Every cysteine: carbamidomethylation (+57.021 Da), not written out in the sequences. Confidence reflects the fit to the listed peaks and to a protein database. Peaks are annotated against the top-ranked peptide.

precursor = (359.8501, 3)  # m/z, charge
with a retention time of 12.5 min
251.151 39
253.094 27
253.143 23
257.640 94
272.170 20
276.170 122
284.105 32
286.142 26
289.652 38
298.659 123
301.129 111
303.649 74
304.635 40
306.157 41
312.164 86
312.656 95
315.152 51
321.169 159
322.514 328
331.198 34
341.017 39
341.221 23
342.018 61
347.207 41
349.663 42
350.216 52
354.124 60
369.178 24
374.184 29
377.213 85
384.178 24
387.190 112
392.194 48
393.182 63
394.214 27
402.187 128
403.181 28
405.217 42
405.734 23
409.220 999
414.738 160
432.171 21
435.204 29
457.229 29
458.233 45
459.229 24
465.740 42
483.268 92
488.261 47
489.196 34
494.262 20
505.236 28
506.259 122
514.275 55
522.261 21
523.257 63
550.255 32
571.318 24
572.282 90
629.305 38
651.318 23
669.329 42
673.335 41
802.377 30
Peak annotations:
ion	m/z
b2	276.170
a3	377.213
y3-NH3	392.194
y6-NH3++	393.182
b3	405.217
y3	409.220
y7-NH3++	457.229
y7++	465.740
b4	506.259
int. KETY	522.261
y4	572.282
b5-H2O	651.318
b5	669.329
y5	673.335
y6	802.377
Candidate sequences: {"FKETYYAR": "99%"}
Bonds covered: 5 of 7 | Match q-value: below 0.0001 | Source protein: Acetyl-coenzyme A synthetase (acsA, Q1D030) | Protein's organism: Myxococcus xanthus | Residues whose order the peaks leave open: Y6-R8
Further peaks fit a co-eluting peptide: YHMGFSSDHTTR, charge 4, m/z 360.41; its peaks: b2 301.129, b3 432.171, b4 489.196, y4 514.275, y5 629.305

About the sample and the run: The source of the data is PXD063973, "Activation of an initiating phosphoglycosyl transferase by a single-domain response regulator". The sample was sourced from Myxococcus xanthus DK 1622. Sample conditions: strain: DK1622 background; material: cells. The enzyme used for digestion was trypsin. Run on Orbitrap Exploris 480, fragmented with HCD.